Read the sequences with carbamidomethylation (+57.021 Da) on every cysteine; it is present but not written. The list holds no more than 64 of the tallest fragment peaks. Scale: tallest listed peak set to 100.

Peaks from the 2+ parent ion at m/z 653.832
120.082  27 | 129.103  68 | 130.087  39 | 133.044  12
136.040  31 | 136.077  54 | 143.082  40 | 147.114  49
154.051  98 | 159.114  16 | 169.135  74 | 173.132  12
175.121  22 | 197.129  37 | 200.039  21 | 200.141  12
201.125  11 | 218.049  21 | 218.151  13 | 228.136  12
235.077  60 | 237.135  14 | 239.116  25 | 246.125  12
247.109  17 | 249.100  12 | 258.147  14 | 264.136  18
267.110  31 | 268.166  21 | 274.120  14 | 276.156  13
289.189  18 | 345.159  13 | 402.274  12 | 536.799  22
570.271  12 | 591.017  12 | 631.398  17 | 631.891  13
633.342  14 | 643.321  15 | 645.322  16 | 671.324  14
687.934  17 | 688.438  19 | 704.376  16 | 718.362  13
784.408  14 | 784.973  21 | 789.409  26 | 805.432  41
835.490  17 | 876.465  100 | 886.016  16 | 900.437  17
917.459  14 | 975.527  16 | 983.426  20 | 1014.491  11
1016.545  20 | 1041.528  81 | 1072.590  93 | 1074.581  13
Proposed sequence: SM(ox)PVATACALAAK 99%
Modified residues: oxidation on M2
Calculated mass: 1305.6421 Da
Share of listed intensity explained: 38%
Bond coverage: 10 of 12
Precursor neutral mass: 1305.649 Da
Order not fixed by the main ion series: S1-M2, C8-A9
Identified fragments: {"129.103": "y1-H2O", "130.087": "y1-NH3", "133.044": "immonium C(cam)", "147.114": "y1", "200.141": "y2-H2O", "201.125": "y2-NH3", "218.151": "y2", "235.077": "b2", "268.166": "internal PVA", "289.189": "y3", "345.159": "internal CAL", "402.274": "y4", "536.799": "y11++", "633.342": "y6", "645.322": "parent-NH3++", "704.376": "y7", "805.432": "y8", "876.465": "y9", "975.527": "y10", "1072.590": "y11"}

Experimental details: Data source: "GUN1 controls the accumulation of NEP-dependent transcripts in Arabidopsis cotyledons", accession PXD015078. The biological source of the sample is Arabidopsis thaliana. Conditions of this sample: strain: Col-0; genotype: wild type; material: seedlings (cotyledons); treatment: lincomycin; time: 6 days after sowing; extract: soluble protein fraction. Protease used: trypsin. MS used: Q Exactive.